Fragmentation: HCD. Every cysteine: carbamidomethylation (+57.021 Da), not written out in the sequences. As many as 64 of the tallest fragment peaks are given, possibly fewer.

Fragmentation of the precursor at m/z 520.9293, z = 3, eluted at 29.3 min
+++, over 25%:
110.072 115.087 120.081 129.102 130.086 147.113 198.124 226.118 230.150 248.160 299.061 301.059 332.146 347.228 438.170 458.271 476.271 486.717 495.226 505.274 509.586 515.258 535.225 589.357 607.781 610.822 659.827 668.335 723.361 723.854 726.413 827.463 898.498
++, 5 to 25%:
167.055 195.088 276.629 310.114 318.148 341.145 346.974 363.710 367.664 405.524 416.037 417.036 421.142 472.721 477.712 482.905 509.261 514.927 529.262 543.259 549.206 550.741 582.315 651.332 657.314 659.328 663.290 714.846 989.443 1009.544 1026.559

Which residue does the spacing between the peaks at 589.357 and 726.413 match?
The difference is 137.056, which corresponds to histidine (H), residue mass 137.059.

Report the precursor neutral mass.
1559.766 Da, calculated as (m/z − 1.00728) × 3.

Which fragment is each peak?
147.11 -> y1, 248.16 -> y2, 347.23 -> y3, 476.27 -> y4, 589.36 -> y5, 726.41 -> y6, 363.71 -> y6++, 827.46 -> y7, 898.50 -> y8, 1026.56 -> y9, 582.32 -> y10++, 610.82 -> y11++, 668.34 -> y12++, 226.12 -> b2, 341.15 -> b3, 535.23 -> b5, 663.29 -> b6, 332.15 -> b6++, 367.66 -> b7++, 486.72 -> b9++, 543.26 -> b10++, 607.78 -> b11++, 657.31 -> b12++, 129.10 -> y1-H2O, 130.09 -> y1-NH3, 230.15 -> y2-H2O, 505.27 -> y9-NH3++, 659.33 -> y12-H2O++, 659.83 -> y12-NH3++, 723.36 -> y13-H2O++, 723.85 -> y13-NH3++, 477.71 -> b9-H2O++, 198.12 -> a2, 514.93 -> p-H2O+++, 515.26 -> p-NH3+++, 195.09 -> internal-GH, 310.11 -> internal-N(deam)GH, 438.17 -> internal-QN(deam)GH, 110.07 -> imm H

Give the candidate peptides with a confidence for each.
PQN(deam)GHQATHLEVTK
Assignment confidence: 0.99

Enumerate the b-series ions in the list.
b2, b3, b5, b6, b7, b9, b10, b11 and b12.

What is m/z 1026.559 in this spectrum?
The ion y9 accounts for m/z 1026.559: the last 9 residues (QATHLEVTK), charge 1+.